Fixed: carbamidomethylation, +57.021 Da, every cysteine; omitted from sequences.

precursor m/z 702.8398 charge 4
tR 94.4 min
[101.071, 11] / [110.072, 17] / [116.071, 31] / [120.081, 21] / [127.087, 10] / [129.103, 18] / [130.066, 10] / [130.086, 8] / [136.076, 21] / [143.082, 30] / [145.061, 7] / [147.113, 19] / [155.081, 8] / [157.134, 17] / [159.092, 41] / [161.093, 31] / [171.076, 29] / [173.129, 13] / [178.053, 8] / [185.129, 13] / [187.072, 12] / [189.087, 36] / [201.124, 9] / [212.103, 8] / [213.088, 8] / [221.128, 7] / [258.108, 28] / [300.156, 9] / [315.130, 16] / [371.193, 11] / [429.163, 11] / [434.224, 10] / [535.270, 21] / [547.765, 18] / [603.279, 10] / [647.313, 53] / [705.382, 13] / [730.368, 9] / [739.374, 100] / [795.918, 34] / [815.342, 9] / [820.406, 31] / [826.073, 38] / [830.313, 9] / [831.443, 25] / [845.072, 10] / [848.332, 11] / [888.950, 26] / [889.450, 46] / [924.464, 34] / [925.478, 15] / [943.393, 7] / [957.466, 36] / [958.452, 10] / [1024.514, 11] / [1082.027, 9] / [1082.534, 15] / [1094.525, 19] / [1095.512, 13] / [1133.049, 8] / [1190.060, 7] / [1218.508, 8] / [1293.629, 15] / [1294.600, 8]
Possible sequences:
* STSGPN[Deamidated]TDSLADALAIAQHHDAVTGTEK (leaning)
Annotated peaks: 739.37: y14^2, 647.31: y12^2, 889.45: y17^2+i, 826.07: y24^3, 189.09: b2, 957.47: y9, 795.92: y15^2, 924.46: y18^2, 820.41: y8, 161.09: a2, 171.08: b2-18, 258.11: b3-18, 888.95: y17^2, 831.44: y16^2, 535.27: y5, 1094.53: y10, 147.11: y1, 129.10: y1-18, 547.77: y10^2, 110.07: H immonium, 157.13: int(LA-28), 315.13: b4-18, 1082.53: y21^2+i, 1293.63: y12, 705.38: y7, 173.13: int(SL-28), 185.13: int(LA), 187.07: int(AD), 848.33: b9, 101.07: Q immonium, 429.16: int(PN[Deamidated]TD), 371.19: int(LADA), 1024.51: y20^2, 434.22: y4, 603.28: y11-17^2, 130.07: y2-17^2, 845.07: b26^3, 127.09: int(GP-28), 830.31: b9-18, 201.12: int(SL), 300.16: int(LAD), 730.37: y14-18^2, 1082.03: y21^2, 155.08: int(GP), 213.09: int(PN[Deamidated]), 1218.51: b13, 130.09: y1-17, 145.06: int(SG), 1190.06: y23^2, 943.39: b10-18

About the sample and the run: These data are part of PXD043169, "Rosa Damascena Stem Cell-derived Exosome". Species sampled: Rosa x damascena. Conditions of this sample: material: stem cell-derived exosome; extract: SDS-PAGE in-gel tryptic digest. Protease for the digest: trypsin. Instrument = Q Exactive.